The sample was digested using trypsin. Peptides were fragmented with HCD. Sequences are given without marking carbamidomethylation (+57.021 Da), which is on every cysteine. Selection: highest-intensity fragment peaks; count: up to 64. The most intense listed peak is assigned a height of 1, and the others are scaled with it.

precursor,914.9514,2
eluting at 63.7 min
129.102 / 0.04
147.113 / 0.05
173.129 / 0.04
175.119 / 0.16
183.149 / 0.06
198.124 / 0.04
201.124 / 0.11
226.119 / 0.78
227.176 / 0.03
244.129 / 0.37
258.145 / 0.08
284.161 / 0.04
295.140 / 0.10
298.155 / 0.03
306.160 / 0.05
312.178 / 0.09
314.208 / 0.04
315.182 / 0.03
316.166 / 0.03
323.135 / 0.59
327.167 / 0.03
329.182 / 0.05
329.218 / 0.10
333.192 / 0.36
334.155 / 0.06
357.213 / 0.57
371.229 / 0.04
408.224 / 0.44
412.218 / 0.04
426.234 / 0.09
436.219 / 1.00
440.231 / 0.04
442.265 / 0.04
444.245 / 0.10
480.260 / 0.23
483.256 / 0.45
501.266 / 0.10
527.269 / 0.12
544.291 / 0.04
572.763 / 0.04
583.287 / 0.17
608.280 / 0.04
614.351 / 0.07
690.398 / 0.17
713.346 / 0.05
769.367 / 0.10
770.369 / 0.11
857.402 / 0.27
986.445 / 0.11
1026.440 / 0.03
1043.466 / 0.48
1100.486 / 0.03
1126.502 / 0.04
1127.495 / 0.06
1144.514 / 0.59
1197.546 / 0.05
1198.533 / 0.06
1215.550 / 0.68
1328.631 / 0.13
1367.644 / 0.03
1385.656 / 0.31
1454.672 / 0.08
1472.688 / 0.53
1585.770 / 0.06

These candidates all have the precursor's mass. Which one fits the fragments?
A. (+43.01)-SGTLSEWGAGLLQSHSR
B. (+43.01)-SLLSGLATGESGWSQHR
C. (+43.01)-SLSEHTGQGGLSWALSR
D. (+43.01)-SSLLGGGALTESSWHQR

Result: B, (+43.01)-SLLSGLATGESGWSQHR.

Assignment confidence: 0.99
Peak labels: 175.119 (y1 +R), 312.178 (y2 +H), 527.269 (y4 +SQ), 713.346 (y5 +W), 770.369 (y6 +G), 857.402 (y7 +S), 986.445 (y8 +E), 1043.466 (y9 +G), 1144.514 (y10 +T), 572.763 (y10^2), 1215.550 (y11 +A), 608.280 (y11^2), 1328.631 (y12 +L), 1385.656 (y13 +G), 1472.688 (y14 +S), 1585.770 (y15 +L), 244.129 (b2 +(+43.01)-SL), 357.213 (b3 +L), 444.245 (b4 +S), 501.266 (b5 +G), 614.351 (b6 +L), 1026.440 (y9-NH3), 1126.502 (y10-H2O), 1127.495 (y10-NH3), 1197.546 (y11-H2O), 1198.533 (y11-NH3), 1367.644 (y13-H2O), 1454.672 (y14-H2O), 226.119 (b2-H2O), 426.234 (b4-H2O), 483.256 (b5-H2O), 329.218 (a3), 173.129 (internal LS-CO), 201.124 (internal LS), 227.176 (internal LL), 258.145 (internal LSG), 314.208 (internal LLS), 329.182 (internal SGLA), 371.229 (internal LLSG)